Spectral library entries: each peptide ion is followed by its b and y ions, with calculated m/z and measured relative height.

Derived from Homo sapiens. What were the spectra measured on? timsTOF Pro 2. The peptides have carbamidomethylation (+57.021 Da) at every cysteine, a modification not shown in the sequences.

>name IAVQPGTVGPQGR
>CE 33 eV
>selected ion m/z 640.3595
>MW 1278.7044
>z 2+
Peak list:
{232.140, 24.8} y2
{284.197, 42.8} b3
{412.255, 20.9} b4
{457.252, 47.6} y4
{509.308, 20.0} b5
{514.273, 100.0} y5
{613.342, 67.6} y6
{667.377, 19.0} b7
{714.389, 26.7} y7
{771.411, 40.9} y8
{868.464, 69.5} y9
{996.522, 41.9} y10
{1095.591, 37.1} y11

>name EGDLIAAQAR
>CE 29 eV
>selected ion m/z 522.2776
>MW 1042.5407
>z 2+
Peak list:
{302.098, 14.7} b3
{374.215, 15.8} y3
{415.182, 13.1} b4
{445.252, 30.8} y4
{516.289, 100.0} y5
{528.266, 6.5} b5
{629.373, 70.0} y6
{742.457, 17.4} y7
{857.484, 6.0} y8

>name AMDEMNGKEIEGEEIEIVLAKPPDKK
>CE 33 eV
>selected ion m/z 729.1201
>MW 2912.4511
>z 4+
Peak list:
{275.208, 10.6} y2
{447.154, 29.8} b4
{448.782, 52.9} y8^2+
{498.316, 64.4} y9^2+
{560.244, 10.6} b10^2+
{578.195, 34.6} b5
{584.340, 37.5} y5
{619.379, 42.3} y11^2+
{712.435, 26.9} y6
{740.443, 39.4} y13^2+
{749.259, 11.5} b7
{783.472, 23.1} y7
{833.475, 26.9} y15^2+
{896.556, 26.0} y8
{897.996, 100.0} y16^2+
{954.538, 63.5} y17^2+
{995.625, 9.6} y9
{1019.059, 10.6} y18^2+
{1111.618, 57.7} y20^2+
{1237.751, 23.1} y11
{1248.524, 10.6} b11

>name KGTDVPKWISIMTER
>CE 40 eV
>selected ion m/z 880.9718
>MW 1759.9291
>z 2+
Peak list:
{402.198, 41.8} b4
{501.267, 53.7} b5
{649.334, 44.8} y5
{736.366, 35.8} y6
{849.450, 43.3} y7
{912.494, 35.8} b8
{1025.578, 37.3} b9
{1035.529, 52.2} y8
{1112.610, 34.3} b10
{1163.624, 16.4} y9
{1260.677, 38.8} y10
{1359.745, 100.0} y11
{1586.825, 22.4} b14
{1632.841, 14.9} y14

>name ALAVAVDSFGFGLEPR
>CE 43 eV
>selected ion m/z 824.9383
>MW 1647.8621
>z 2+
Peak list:
{256.166, 76.6} b3
{272.172, 65.6} y2
{355.234, 34.4} b4
{401.214, 100.0} y3
{426.271, 90.6} b5
{514.298, 68.8} y4
{525.340, 17.2} b6
{571.320, 15.6} y5
{718.388, 78.1} y6
{775.410, 59.4} y7
{922.478, 73.4} y8
{1009.510, 42.2} y9
{1124.537, 95.3} y10
{1223.605, 17.2} y11
{1294.643, 56.2} y12
{1464.748, 39.1} y14

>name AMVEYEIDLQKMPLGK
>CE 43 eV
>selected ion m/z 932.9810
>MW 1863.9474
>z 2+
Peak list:
{203.085, 32.5} b2
{302.153, 22.3} b3
{317.218, 31.8} y3
{414.271, 100.0} y4
{431.196, 29.3} b4
{545.312, 30.6} y5
{594.259, 14.0} b5
{673.407, 29.3} y6
{723.302, 19.8} b6
{801.465, 17.2} y7
{836.386, 14.0} b7
{914.549, 33.8} y8
{951.413, 27.4} b8
{1029.576, 52.2} y9
{1064.497, 6.4} b9
{1142.660, 40.8} y10
{1271.703, 25.5} y11
{1434.766, 14.6} y12
{1451.691, 32.5} b12
{1563.809, 28.7} y13
{1661.828, 22.3} b14

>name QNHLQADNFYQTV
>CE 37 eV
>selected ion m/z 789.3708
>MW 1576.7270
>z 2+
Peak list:
{219.134, 19.0} y2
{347.193, 36.2} y3
{380.168, 67.2} b3
{493.252, 55.2} b4
{510.256, 43.1} y4
{621.310, 100.0} b5
{692.347, 44.8} b6
{771.367, 89.6} y6
{807.374, 86.2} b7
{886.394, 19.0} y7
{921.417, 19.0} b8
{1068.486, 22.4} b9
{1231.549, 37.9} b10
{1359.608, 46.6} b11